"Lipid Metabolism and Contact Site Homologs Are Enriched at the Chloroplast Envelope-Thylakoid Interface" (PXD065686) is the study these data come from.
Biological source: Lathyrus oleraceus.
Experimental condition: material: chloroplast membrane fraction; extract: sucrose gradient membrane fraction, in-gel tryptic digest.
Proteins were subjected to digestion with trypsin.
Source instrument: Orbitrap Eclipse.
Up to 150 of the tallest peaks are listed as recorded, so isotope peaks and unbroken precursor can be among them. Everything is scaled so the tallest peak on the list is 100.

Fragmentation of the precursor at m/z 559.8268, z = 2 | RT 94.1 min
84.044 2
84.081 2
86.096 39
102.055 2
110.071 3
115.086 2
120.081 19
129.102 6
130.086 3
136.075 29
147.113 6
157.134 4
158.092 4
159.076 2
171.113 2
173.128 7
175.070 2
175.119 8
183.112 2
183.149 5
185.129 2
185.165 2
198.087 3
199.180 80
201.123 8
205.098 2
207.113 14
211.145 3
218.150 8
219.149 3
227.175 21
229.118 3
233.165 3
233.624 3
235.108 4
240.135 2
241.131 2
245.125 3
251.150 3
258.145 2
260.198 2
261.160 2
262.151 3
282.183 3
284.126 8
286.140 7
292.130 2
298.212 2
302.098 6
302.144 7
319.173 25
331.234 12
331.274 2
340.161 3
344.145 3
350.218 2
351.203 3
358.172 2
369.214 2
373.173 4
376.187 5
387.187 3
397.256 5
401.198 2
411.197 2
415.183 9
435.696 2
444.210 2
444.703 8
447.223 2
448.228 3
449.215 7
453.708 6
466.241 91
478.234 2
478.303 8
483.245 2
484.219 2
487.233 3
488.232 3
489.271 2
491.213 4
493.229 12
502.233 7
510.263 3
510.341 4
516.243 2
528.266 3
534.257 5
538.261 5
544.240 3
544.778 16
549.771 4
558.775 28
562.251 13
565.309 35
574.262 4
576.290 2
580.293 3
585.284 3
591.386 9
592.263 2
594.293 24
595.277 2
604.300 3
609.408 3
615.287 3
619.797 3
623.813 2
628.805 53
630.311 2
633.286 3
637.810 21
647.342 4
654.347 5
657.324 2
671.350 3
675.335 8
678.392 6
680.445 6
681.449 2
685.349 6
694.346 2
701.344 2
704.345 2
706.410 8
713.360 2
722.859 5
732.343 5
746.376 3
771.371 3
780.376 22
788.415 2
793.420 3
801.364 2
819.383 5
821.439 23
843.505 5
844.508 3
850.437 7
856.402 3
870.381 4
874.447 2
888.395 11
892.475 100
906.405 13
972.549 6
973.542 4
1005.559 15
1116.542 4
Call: LLADDLFLAK - secure
Monoisotopic mass: 1117.6383 Da | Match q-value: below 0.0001 | Residues the ladder does not order: none
Peak identities: 84.081 (Imm-K-NH3), 86.096 (Imm-L/I), 120.081 (Imm-F), 129.102 (y1-H2O), 130.086 (y1-NH3), 147.113 (y1), 199.180 (a2), 201.123 (y2-NH3), 218.150 (y2), 227.175 (b2), 298.212 (b3), 302.098 (int(ADD)), 331.234 (y3), 344.145 (int(DDL)), 376.187 (int(DLF)), 415.183 (int(LADD)), 478.303 (y4), 489.271 (int(DLFL)), 491.213 (int(DDLF)), 528.266 (b5), 591.386 (y5), 706.410 (y6), 788.415 (b7), 821.439 (y7), 892.475 (y8), 1005.559 (y9)
Probable co-eluting peptide: DSVVHGHSSPLASLGDLVFGSR, charge 4, m/z 560.04; its peaks: 175.119 (y1), 262.151 (y2), 319.173 (y3), 466.241 (y4), 538.261 (b5), 565.309 (y5), 678.392 (y6), 732.343 (b7), 793.420 (y7), 850.437 (y8), 906.405 (b9), 1116.542 (b11)